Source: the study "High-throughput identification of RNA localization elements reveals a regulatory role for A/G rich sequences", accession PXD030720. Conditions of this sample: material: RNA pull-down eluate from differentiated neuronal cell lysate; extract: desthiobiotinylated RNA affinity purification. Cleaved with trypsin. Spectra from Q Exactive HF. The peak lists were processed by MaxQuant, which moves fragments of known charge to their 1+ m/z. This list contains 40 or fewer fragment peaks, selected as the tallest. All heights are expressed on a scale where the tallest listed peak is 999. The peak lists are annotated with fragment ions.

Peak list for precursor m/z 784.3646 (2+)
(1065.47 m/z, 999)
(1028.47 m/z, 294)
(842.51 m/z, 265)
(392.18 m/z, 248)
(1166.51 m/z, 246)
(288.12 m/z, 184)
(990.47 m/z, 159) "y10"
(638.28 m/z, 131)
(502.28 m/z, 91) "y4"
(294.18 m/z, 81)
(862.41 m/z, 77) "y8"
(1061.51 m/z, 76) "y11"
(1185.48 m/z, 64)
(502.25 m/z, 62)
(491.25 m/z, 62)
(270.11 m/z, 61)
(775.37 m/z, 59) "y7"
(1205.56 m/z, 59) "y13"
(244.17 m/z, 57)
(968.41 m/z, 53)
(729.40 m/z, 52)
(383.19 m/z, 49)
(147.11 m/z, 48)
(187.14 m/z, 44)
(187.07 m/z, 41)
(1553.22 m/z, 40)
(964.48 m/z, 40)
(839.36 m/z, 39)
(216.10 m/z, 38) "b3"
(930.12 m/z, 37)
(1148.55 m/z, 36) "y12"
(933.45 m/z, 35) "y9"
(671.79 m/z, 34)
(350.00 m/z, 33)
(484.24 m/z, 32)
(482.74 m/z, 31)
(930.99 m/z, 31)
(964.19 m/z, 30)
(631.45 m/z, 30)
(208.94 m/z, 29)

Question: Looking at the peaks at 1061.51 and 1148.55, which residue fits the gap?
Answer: gap=87.04; residue=serine (S); residue mass=87.03

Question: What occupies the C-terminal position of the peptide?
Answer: Arginine, R.

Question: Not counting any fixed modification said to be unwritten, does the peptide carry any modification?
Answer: No, nothing to report.

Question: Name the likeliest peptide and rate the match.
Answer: GASFGSAGASGSEPVMR
Reliability: 99%